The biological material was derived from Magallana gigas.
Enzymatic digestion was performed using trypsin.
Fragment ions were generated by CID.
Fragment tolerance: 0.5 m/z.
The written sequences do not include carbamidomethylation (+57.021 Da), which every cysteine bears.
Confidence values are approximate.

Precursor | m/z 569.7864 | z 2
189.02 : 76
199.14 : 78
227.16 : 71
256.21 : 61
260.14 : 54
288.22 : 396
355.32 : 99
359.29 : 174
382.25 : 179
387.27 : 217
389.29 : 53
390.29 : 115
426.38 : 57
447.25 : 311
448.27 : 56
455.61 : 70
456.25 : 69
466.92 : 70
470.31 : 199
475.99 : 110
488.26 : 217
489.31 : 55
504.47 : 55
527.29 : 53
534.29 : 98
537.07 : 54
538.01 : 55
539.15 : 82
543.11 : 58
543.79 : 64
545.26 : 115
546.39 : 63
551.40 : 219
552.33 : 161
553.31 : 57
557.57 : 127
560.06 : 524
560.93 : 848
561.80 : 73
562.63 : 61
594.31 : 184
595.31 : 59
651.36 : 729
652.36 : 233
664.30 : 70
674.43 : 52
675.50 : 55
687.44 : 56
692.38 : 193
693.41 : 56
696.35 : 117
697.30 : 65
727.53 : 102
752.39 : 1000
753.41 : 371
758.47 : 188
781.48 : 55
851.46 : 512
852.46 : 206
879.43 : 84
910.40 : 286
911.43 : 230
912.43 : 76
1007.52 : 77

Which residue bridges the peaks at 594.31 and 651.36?
Observed difference: 57.05. Matching residue: glycine (G). Residue mass: 57.02.

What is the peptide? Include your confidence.
* MGVVTGFGGGTR (99%)

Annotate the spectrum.
390.29: y4 | 447.25: y5 | 594.31: y6 | 651.36: y7 | 752.39: y8 | 851.46: y9 | 426.38: y9 2+ | 475.99: y10 2+ | 1007.52: y11 | 504.47: y11 2+ | 189.02: b2 | 288.22: b3 | 387.27: b4 | 488.26: b5 | 545.26: b6 | 692.38: b7 | 470.31: b5-H2O | 527.29: b6-H2O | 674.43: b7-H2O | 260.14: a3 | 359.29: a4 | 560.93: parent-H2O 2+ | 448.27: y5 isotope | 489.31: b5 isotope | 595.31: y6 isotope | 652.36: y7 isotope | 693.41: b7 isotope | 753.41: y8 isotope | 852.46: y9 isotope

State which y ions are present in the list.
y4, y5, y6, y7, y8, y9, y10 and y11.

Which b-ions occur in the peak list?
b2, b3, b4, b5, b6 and b7.

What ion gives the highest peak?
The peak at m/z 752.39 is the ion y8, which here means the last 8 residues (TGFGGGTR), charge 1+.